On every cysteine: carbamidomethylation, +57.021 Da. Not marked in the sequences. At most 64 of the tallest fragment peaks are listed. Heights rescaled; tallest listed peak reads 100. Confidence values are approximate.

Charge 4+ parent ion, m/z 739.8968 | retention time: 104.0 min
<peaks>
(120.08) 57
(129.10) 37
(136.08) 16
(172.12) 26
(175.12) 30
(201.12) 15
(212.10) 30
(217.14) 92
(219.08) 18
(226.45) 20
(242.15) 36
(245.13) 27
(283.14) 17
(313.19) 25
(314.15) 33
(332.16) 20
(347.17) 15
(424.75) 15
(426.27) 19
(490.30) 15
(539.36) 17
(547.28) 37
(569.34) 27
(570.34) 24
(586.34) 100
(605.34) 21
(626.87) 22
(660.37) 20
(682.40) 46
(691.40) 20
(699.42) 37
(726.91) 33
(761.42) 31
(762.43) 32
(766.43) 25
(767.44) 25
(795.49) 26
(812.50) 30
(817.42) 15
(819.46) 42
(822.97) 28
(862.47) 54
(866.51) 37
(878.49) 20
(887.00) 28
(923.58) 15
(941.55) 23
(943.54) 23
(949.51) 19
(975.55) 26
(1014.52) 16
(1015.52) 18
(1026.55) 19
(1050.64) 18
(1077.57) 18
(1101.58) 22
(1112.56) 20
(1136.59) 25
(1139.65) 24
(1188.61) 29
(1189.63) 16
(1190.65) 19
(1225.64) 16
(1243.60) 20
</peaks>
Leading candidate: KQNVVPTVLALGSDVDMDVLTTLSLGDR
Assignment confidence: 90%
Molecular formula: C127H218N34O44S | Precursor error: -0.2 ppm | Matched intensity: 29% | Protein's organism: Homo sapiens | Neutral mass: 2955.558 Da
Peaks accounted for:
<peaks>
(120.08) 57 <b2-18^2>
(129.10) 37 <unassigned>
(136.08) 16 <unassigned>
(172.12) 26 <unassigned>
(175.12) 30 <y1>
(201.12) 15 <unassigned>
(212.10) 30 <unassigned>
(217.14) 92 <unassigned>
(219.08) 18 <unassigned>
(226.45) 20 <unassigned>
(242.15) 36 <int(ALG)>
(245.13) 27 <unassigned>
(283.14) 17 <unassigned>
(313.19) 25 <int(NVV)>
(314.15) 33 <unassigned>
(332.16) 20 <unassigned>
(347.17) 15 <y3>
(424.75) 15 <b8-18^2>
(426.27) 19 <unassigned>
(490.30) 15 <b9^2>
(539.36) 17 <unassigned>
(547.28) 37 <y5>
(569.34) 27 <b5>
(570.34) 24 <unassigned>
(586.34) 100 <unassigned>
(605.34) 21 <unassigned>
(626.87) 22 <unassigned>
(660.37) 20 <y6>
(682.40) 46 <unassigned>
(691.40) 20 <unassigned>
(699.42) 37 <unassigned>
(726.91) 33 <unassigned>
(761.42) 31 <y7>
(762.43) 32 <unassigned>
(766.43) 25 <unassigned>
(767.44) 25 <b7>
(795.49) 26 <unassigned>
(812.50) 30 <unassigned>
(817.42) 15 <unassigned>
(819.46) 42 <unassigned>
(822.97) 28 <unassigned>
(862.47) 54 <y8>
(866.51) 37 <b8>
(878.49) 20 <unassigned>
(887.00) 28 <unassigned>
(923.58) 15 <unassigned>
(941.55) 23 <unassigned>
(943.54) 23 <unassigned>
(949.51) 19 <unassigned>
(975.55) 26 <y9>
(1014.52) 16 <unassigned>
(1015.52) 18 <unassigned>
(1026.55) 19 <unassigned>
(1050.64) 18 <b10>
(1077.57) 18 <unassigned>
(1101.58) 22 <unassigned>
(1112.56) 20 <unassigned>
(1136.59) 25 <unassigned>
(1139.65) 24 <unassigned>
(1188.61) 29 <unassigned>
(1189.63) 16 <y11>
(1190.65) 19 <y11 isotope>
(1225.64) 16 <unassigned>
(1243.60) 20 <unassigned>
</peaks>
Another precursor seems to contribute: MSLLQLVEILQSKEPAYVR/3 at m/z 739.75, with b2 219.08; b3 332.16; y5 605.34; y8 949.51; y9 1077.57

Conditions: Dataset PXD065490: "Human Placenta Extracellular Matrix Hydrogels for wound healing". The sample originates from Homo sapiens. Recorded for this sample: material: decellularized placental extracellular matrix. The digest was prepared with trypsin. The instrument in this experiment was Orbitrap Exploris 480.